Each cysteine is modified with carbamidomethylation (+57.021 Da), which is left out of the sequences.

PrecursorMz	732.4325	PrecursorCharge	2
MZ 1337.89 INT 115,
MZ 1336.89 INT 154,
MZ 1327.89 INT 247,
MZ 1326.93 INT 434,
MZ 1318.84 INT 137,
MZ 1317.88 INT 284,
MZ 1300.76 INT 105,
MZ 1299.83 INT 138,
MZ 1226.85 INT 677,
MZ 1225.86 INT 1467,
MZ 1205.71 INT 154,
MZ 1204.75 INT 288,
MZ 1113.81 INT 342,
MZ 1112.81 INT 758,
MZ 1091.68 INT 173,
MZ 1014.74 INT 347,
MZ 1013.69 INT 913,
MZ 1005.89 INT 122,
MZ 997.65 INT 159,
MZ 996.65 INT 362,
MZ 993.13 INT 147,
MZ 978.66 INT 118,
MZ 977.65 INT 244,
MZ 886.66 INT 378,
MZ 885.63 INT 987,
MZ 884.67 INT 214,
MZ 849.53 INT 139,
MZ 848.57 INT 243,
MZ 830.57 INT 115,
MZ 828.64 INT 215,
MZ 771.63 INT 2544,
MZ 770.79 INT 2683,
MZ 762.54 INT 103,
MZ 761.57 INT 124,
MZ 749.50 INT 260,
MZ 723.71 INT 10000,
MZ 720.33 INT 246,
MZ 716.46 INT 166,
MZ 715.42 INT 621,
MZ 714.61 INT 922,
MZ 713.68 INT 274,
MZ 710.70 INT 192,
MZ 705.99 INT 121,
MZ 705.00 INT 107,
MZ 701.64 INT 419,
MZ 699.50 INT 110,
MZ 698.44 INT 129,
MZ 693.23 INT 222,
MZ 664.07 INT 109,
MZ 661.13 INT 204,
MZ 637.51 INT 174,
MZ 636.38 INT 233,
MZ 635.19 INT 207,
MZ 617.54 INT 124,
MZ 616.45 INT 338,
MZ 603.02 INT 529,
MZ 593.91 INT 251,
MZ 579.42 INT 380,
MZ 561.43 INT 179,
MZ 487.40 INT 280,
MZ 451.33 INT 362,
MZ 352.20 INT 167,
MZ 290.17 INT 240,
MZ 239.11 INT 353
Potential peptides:
1) HTLVQGLVENLLK (confidence 99%)
Elemental formula: C66H114N18O19
Monoisotopic mass: 1462.8508 Da
Precursor mass error: -0.2 ppm
Backbone bonds with an ion: 12 of 12
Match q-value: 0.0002
Measured neutral mass: 1462.850 Da
Order not shown by the fragments: none
Ion assignments: 239.11: b2 | 451.33: b4 | 487.40: y4 | 579.42: b5 | 616.45: y5 | 617.54: y5 isotope | 636.38: b6 | 723.71: parent-H2O 2+ | 749.50: b7 | 828.64: y7 | 830.57: b8-H2O | 848.57: b8 | 849.53: b8 isotope | 885.63: y8 | 886.66: y8 isotope | 977.65: b9 | 978.66: b9 isotope | 996.65: y9-NH3 | 997.65: y9-NH3 isotope | 1013.69: y9 | 1014.74: y9 isotope | 1091.68: b10 | 1112.81: y10 | 1113.81: y10 isotope | 1204.75: b11 | 1205.71: b11 isotope | 1225.86: y11 | 1226.85: y11 isotope | 1299.83: b12-H2O | 1317.88: b12 | 1318.84: b12 isotope | 1326.93: y12 | 1327.89: y12 isotope

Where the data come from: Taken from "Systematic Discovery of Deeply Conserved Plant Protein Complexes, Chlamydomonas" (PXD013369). Source organism: Chlamydomonas reinhardtii. Peptides were produced with trypsin as the protease. Fragment masses are of low resolution, good to about 0.5 m/z.